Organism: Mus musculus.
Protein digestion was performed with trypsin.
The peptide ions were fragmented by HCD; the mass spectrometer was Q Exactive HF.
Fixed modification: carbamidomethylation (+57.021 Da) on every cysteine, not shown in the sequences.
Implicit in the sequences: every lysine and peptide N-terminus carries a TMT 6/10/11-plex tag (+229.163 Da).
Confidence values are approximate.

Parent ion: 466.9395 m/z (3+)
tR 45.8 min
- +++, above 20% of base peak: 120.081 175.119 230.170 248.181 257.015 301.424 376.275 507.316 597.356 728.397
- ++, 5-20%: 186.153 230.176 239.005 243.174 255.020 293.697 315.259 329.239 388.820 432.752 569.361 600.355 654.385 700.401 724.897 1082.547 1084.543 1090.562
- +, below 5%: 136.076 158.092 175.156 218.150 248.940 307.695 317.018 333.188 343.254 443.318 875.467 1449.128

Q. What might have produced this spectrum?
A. VREMFMK
Estimated confidence: 99%

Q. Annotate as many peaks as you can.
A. 376.275 -> y1+ +K, 507.316 -> y2+ +M, 654.385 -> y3+ +F, 329.239 -> b1+ +V, 243.174 -> b2++ +R, 307.695 -> b3++ +E, 597.356 -> b3-NH3+, 728.397 -> b4-NH3+, 875.467 -> b5-NH3+, 120.081 -> imm. F, 230.170 -> intact tag

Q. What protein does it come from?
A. NADH dehydrogenase [ubiquinone] 1 alpha subcomplex subunit 6 (Ndufa6, Q9CQZ5), residues 66 to 72.

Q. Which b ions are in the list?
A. b1, b2 and b3.

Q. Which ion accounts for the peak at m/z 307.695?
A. That's b3++ at m/z 307.695, in other words the first 3 residues (VRE), charge 2+.

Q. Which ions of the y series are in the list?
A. y1, y2 and y3.